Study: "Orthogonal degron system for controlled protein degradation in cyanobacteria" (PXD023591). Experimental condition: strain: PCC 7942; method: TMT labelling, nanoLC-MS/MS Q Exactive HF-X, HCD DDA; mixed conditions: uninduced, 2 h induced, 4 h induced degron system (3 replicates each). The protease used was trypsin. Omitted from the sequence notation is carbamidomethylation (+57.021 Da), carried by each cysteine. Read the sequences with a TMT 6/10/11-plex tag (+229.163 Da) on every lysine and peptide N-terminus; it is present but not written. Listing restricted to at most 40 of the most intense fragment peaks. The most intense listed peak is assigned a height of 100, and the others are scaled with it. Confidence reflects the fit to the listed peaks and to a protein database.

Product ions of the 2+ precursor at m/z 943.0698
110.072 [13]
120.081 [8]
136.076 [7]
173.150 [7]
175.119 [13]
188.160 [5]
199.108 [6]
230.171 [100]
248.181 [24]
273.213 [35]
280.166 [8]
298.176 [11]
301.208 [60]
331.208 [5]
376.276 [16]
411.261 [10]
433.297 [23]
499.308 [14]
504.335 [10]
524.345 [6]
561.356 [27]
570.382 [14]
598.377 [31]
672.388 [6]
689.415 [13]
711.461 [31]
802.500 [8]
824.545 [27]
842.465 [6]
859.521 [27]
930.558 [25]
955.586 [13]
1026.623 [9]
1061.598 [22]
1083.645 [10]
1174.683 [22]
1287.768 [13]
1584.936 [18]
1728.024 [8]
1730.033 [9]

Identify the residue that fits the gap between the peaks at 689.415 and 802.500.
The two peaks differ by 113.085; this matches leucine or isoleucine (L/I), residue mass 113.084.

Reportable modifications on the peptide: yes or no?
No modification to report.

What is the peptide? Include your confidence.
APTVILMAGLQGAGK - high

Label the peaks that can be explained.
internal-PT: 199.11
tag ion: 230.17
a1+: 273.21
internal-PTV-H2O: 280.17
internal-PTV: 298.18
b1+: 301.21
y1+: 376.28
internal-PTVI: 411.26
y2+: 433.30
b3+: 499.31
y3+: 504.34
internal-PTVIL: 524.35
y4+: 561.36
a4+: 570.38
b4+: 598.38
y5-NH3+: 672.39
y5+: 689.42
b5+: 711.46
y6+: 802.50
b6+: 824.55
y7+: 859.52
y8+: 930.56
b7+: 955.59
b8+: 1026.62
y9+: 1061.60
b9+: 1083.65
y10+: 1174.68
y11+: 1287.77
y14+: 1584.94

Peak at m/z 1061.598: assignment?
The peak at m/z 1061.598 belongs to y9+, i.e. the last 9 residues (MAGLQGAGK), charge 1+.